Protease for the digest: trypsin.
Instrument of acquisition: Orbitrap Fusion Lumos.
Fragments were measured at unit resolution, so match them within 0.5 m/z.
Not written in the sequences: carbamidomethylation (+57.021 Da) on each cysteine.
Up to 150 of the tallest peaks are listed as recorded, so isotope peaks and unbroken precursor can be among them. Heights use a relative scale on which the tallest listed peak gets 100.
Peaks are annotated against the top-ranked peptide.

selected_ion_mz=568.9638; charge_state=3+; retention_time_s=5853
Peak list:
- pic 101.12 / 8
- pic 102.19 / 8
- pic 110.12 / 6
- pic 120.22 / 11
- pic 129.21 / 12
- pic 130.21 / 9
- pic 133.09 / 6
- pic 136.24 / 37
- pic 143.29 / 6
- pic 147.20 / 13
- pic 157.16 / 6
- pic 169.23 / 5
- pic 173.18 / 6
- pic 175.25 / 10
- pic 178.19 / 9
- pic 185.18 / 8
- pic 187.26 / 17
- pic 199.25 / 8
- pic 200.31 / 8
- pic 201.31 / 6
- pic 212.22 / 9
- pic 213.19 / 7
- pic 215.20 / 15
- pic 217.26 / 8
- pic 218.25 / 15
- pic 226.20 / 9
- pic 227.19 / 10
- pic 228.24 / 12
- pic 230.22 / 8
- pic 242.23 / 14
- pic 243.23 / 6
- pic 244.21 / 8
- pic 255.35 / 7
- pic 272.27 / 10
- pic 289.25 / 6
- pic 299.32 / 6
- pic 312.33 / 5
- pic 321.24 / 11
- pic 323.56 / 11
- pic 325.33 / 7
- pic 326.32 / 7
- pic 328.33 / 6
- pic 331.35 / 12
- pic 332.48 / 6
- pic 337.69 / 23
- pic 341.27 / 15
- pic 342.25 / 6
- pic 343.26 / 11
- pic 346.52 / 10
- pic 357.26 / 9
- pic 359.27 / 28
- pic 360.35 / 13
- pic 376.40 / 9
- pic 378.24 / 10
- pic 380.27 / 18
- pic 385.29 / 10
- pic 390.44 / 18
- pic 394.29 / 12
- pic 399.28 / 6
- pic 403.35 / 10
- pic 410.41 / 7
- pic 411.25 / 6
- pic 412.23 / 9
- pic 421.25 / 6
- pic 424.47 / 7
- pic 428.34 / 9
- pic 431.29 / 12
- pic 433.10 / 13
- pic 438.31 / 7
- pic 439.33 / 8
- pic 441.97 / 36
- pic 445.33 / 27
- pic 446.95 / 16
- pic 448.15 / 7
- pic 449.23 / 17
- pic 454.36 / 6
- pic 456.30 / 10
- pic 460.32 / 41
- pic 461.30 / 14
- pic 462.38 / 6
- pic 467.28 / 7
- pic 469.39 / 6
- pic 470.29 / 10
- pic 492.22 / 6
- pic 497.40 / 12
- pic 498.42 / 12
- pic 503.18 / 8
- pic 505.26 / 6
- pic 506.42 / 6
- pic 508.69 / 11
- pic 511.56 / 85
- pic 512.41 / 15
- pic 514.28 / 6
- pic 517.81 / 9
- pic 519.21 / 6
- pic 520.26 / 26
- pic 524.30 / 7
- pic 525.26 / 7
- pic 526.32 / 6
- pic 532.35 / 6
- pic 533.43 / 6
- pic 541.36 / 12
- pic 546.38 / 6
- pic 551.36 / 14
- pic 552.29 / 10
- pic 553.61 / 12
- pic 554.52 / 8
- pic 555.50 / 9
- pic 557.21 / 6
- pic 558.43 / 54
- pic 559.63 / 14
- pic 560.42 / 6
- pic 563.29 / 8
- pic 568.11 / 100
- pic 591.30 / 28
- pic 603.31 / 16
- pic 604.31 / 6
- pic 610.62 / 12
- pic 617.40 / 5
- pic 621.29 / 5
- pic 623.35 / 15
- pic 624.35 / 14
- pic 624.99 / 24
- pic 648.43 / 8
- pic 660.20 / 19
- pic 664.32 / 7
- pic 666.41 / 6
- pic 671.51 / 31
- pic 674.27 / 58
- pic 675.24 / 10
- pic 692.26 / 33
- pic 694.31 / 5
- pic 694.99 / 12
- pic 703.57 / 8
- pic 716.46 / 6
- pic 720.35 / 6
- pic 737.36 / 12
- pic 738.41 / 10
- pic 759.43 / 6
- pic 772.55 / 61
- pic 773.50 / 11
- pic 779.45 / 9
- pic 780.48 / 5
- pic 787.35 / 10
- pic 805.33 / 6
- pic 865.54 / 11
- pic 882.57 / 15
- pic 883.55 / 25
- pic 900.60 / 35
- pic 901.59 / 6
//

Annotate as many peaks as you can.
y7 at 772.55, b7-H2O at 674.27, y5 at 558.43, y8 at 900.60, b7 at 692.26, y6 at 671.51, b6 at 591.30, y4 at 445.33, b5 at 520.26, b4 at 449.23, y2 at 218.25, y5 M+1 at 559.63, y1 at 147.20, y5-NH3 at 541.36, y3 at 331.35, y7 M+1 at 773.50, b8++ at 403.35, b7-H2O M+1 at 675.24, b3 at 378.24, b10++ at 517.81, y4-NH3 at 428.34, b9++ at 467.28, b8 at 805.33, a1 at 133.09, y8 M+1 at 901.59

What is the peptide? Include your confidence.
CCGAAATLQTILNLAK, probability 99%